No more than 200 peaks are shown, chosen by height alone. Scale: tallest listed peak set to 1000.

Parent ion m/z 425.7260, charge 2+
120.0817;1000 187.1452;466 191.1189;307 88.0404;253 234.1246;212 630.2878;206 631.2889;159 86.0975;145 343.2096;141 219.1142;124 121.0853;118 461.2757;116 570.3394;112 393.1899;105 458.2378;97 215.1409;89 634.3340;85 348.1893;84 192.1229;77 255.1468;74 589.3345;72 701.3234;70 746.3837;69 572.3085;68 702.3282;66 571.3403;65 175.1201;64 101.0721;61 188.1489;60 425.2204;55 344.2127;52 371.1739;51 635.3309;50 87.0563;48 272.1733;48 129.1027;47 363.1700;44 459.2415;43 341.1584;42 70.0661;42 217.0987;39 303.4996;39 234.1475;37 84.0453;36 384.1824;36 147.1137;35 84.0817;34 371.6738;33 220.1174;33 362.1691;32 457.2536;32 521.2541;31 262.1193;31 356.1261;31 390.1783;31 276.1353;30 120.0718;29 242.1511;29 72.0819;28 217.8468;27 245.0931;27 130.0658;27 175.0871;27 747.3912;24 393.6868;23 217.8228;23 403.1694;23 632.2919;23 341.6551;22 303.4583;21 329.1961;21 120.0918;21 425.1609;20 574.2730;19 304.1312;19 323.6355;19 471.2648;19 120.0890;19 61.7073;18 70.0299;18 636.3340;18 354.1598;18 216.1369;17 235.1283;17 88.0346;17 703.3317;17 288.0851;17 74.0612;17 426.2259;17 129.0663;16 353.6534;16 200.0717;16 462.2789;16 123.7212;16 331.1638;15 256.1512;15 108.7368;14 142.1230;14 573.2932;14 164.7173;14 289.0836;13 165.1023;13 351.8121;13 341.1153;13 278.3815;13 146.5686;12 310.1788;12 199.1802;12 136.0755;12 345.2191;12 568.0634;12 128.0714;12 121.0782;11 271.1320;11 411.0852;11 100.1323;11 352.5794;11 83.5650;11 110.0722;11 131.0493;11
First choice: NFQINSK (confidence 0.98)
Share of listed intensity explained: 32%
Cleavages seen: 5 of 6
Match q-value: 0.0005
Protein's organism: Drosophila melanogaster
Observed mass: 849.437 Da
Residues whose order the peaks leave open: N1-F2
Labelled peaks: 147.1137 y1; 234.1475 y2; 348.1893 y3; 461.2757 y4; 589.3345 y5; 262.1193 b2; 390.1783 b3; 129.1027 y1-H2O; 216.1369 y2-H2O; 331.1638 y3-NH3; 572.3085 y5-NH3; 245.0931 b2-NH3; 87.0563 a1; 234.1246 a2; 84.0453 imm Q-NH3; 84.0817 imm K-NH3; 86.0975 imm L/I; 101.0721 imm Q; 120.0817 imm F; 235.1283 a2 isotope; 462.2789 y4 isotope

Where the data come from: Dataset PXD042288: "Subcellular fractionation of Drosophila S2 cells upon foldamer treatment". The specimen is from Drosophila melanogaster. Enzymatic digestion was performed using trypsin. Fragmentation by HCD; spectra measured on Q Exactive HF.